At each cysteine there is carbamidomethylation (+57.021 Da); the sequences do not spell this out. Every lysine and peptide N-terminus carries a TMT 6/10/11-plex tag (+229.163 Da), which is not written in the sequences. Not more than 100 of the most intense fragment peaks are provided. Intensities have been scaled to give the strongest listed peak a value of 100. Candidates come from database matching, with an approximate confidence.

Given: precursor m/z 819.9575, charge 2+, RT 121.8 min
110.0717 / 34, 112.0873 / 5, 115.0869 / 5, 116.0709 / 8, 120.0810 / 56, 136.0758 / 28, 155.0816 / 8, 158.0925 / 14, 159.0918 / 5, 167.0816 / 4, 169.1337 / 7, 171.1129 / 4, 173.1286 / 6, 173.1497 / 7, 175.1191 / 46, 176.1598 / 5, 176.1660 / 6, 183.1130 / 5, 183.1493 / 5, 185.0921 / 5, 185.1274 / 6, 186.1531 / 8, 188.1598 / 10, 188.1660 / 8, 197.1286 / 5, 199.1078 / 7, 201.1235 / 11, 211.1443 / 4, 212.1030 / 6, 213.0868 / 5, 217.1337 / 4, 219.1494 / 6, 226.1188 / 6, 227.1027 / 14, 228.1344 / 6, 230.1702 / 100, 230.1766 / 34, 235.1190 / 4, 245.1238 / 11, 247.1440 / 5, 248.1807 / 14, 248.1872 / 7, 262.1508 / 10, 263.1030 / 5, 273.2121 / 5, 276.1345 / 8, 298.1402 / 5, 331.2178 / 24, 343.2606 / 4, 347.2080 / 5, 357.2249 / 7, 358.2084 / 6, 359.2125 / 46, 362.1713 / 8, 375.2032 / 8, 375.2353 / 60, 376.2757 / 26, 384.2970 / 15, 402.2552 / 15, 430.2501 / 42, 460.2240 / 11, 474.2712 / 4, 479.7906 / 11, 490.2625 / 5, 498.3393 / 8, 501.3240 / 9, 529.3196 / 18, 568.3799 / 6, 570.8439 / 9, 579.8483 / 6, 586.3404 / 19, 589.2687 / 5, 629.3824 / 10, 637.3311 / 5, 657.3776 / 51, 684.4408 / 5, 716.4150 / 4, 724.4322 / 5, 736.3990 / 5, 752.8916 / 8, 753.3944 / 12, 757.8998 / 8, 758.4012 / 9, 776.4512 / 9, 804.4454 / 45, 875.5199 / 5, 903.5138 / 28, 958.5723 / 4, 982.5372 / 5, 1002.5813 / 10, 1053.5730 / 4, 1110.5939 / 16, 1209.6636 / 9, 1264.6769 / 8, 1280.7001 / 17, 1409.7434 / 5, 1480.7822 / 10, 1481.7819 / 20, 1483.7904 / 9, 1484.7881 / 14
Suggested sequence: EAVGAFVVFDISR
Chance of being right: 99%
Modified residues: only the fixed ones
Formula: C73[13C]4H120N17[15N]O21
Calculated mass: 1637.8980 Da
Precursor error: +1.5 ppm
Matched intensity: 61%
Backbone bonds with an ion: 12 of 12
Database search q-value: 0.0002
Protein match: Ras-related protein Rab-32 (RAB32, Q13637)
Location: 98-110
Observed mass: 1637.900 Da
Residues the ladder does not order: none
Fragment assignments: tag ion 230.17; y3 375.24; imm F 120.08; b5 657.38; y1 175.12; b1 359.21; b6 804.45; b2 430.25; b7 903.51; a1 331.22; b4 586.34; b3 529.32; y12 1280.70; y10 1110.59; a2 402.26; y1-NH3 158.09; int(IS) 201.12; y2-NH3 245.12; b8 1002.58; a5 629.38; y2 262.15; a6 776.45; a3 501.32; y11 1209.66; int(VGAF) 375.20; int(GAF) 276.13; int(VFD) 362.17; b10 1264.68; y3-H2O 357.22; int(FV-CO) 219.15; y3-NH3 358.21; int(AVG) 228.13; int(IS-CO) 173.13; int(FD) 263.10; y5 637.33; int(FV) 247.14; imm R-NH3 112.09; y6 736.40; y4 490.26; int(IS-H2O) 183.11; a7 875.52; y8 982.54; int(AV) 171.11; y9 1053.57

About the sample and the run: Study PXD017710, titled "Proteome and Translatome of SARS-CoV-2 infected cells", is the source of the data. Species sampled: Homo sapiens. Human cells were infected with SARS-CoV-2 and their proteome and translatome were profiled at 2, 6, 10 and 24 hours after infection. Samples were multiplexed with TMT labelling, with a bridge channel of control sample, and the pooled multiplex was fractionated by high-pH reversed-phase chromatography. Sample conditions: run type: fraction series; material: cells; fraction: 5. Cleavage enzyme: trypsin. Note that the data were acquired on Q Exactive HF with HCD fragmentation.